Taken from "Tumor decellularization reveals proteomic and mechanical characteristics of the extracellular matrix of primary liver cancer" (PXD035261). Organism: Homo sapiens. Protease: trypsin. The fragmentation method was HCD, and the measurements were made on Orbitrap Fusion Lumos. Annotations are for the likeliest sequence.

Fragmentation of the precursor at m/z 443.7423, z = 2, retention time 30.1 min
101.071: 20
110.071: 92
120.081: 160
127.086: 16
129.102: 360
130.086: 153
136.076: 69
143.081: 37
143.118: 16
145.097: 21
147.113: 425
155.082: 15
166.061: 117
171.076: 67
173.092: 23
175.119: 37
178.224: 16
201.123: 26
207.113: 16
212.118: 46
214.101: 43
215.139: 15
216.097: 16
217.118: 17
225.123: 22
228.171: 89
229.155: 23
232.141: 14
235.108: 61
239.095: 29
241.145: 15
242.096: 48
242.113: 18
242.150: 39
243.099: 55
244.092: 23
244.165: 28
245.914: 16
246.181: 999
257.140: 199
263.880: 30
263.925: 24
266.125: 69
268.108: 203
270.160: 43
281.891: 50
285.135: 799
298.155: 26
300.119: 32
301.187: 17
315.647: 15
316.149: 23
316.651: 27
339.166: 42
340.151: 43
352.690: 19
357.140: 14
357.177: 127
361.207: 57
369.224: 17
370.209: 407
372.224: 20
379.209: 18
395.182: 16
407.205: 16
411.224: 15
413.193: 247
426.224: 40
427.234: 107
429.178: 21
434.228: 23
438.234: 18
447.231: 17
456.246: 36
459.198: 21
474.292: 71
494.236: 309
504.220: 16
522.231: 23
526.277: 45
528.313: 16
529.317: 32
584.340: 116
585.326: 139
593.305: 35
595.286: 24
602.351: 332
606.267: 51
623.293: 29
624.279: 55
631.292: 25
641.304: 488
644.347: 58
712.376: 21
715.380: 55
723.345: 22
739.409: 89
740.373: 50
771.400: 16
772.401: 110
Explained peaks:
m/z 147.113: y1
m/z 246.181: y2
m/z 361.207: y3
m/z 474.292: y4
m/z 602.351: y5
m/z 739.409: y6
m/z 370.209: y6^2
m/z 285.135: b2
m/z 413.193: b3
m/z 526.277: b4
m/z 641.304: b5
m/z 740.373: b6
m/z 129.102: y1-H2O
m/z 130.086: y1-NH3
m/z 228.171: y2-H2O
m/z 229.155: y2-NH3
m/z 584.340: y5-H2O
m/z 585.326: y5-NH3
m/z 395.182: b3-H2O
m/z 623.293: b5-H2O
m/z 624.279: b5-NH3
m/z 723.345: b6-NH3
m/z 257.140: a2
m/z 712.376: a6
m/z 242.150: int(QL)
m/z 266.125: int(HQ)
m/z 357.177: int(QLD)
m/z 379.209: int(HQL)
m/z 456.246: int(QLDV)
m/z 494.236: int(HQLD)
m/z 101.071: immonium Q
m/z 110.071: immonium H
m/z 120.081: immonium F
First choice: FHQLDVK
Estimated probability: 99%
PTMs: none; Matched intensity: 72%; Backbone bonds with an ion: 6 of 6; Stretches of unproven order: none